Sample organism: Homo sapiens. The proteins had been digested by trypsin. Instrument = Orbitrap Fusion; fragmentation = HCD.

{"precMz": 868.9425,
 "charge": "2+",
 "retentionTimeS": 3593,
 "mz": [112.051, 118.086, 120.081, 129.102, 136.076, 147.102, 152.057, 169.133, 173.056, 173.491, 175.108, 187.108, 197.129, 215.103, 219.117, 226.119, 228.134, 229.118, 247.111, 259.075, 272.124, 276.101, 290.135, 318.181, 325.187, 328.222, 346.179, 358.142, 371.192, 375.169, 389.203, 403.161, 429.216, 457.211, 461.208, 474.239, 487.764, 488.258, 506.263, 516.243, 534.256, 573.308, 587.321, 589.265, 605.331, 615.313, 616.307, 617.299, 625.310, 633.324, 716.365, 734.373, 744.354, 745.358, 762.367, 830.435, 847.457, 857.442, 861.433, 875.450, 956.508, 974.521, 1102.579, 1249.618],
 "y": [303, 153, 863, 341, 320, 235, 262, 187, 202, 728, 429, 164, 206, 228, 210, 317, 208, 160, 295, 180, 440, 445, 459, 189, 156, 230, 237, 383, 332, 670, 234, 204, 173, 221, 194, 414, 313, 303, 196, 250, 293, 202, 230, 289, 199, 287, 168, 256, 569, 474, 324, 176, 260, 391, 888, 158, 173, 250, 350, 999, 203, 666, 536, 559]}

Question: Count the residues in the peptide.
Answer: Number of residues: 16.

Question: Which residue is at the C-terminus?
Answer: Valine, symbol V.

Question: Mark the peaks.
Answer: 118.086 (y1) | 120.081 (imm F) | 173.056 (int. DG) | 175.108 (y2) | 187.108 (int. VD-CO) | 215.103 (int. VD) | 219.117 (int. M(ox)V-CO) | 228.134 (int. VQ) | 229.118 (int. EV) | 247.111 (int. M(ox)V) | 272.124 (y3-H2O) | 276.101 (int. QM(ox)) | 290.135 (y3) | 318.181 (b3) | 346.179 (int. M(ox)VV) | 371.192 (y4-H2O) | 375.169 (int. VQM(ox)) | 389.203 (y4) | 461.208 (int. M(ox)VVD) | 474.239 (int. VQM(ox)V) | 506.263 (a5) | 516.243 (b5-H2O) | 534.256 (b5) | 605.331 (a6) | 615.313 (b6-H2O) | 617.299 (y6-H2O) | 633.324 (b6) | 734.373 (a7) | 744.354 (b7-H2O) | 745.358 (y7-H2O) | 762.367 (b7) | 847.457 (a8) | 857.442 (b8-H2O) | 875.450 (b8) | 956.508 (b9-H2O) | 974.521 (b9) | 1102.579 (b10) | 1249.618 (b11)

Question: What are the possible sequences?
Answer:
1. LGFSEVELVQM(ox)VVDGV (confidence 99%)

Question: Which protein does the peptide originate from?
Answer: Creatine kinase B-type (CKB, P12277), residues 342 to 357.